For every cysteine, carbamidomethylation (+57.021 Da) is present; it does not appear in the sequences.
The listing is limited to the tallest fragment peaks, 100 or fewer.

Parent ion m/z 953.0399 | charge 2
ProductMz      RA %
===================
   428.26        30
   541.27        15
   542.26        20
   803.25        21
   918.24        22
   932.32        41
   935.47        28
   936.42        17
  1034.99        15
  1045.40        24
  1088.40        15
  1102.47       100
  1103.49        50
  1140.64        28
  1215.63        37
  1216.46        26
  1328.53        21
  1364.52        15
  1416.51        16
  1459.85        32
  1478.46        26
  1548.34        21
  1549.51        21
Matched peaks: 428.26 -> y4; 541.27 -> y5 +I; 932.32 -> y8 +DYI; 1045.40 -> y9 +I; 1102.47 -> y10 +G; 1215.63 -> y11 +L; 1328.53 -> y12 +L; 803.25 -> b7; 1088.40 -> b10 +GID; 1364.52 -> b12 +YI; 1103.49 -> y10 isotope; 1216.46 -> y11 isotope
Peptide: QDVFSLLGIDYIIAPLK [confident, 99%]
Precursor error: -0.3 ppm | Matched intensity: 62% | Cleavages seen: 8 of 16 | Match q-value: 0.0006 | Source protein: transaldolase (OJ1066_B03.121-1, A0A0P0XC77) | Position in protein: 299-315 | Neutral mass: 1904.065 Da | Stretches of unproven order: Q1-S5, Y11-I12, A14-K17

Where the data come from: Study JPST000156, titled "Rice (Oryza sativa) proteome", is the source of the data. Species: Oryza sativa. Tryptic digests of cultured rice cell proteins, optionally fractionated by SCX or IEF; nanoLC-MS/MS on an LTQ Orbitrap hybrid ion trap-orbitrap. The sample: material: undifferentiated cultured cells; extract: tryptic digest. The protein sample was treated with trypsin for digestion. For these measurements the instrument was LTQ Orbitrap. MS2 resolution: low (0.5 m/z tolerance).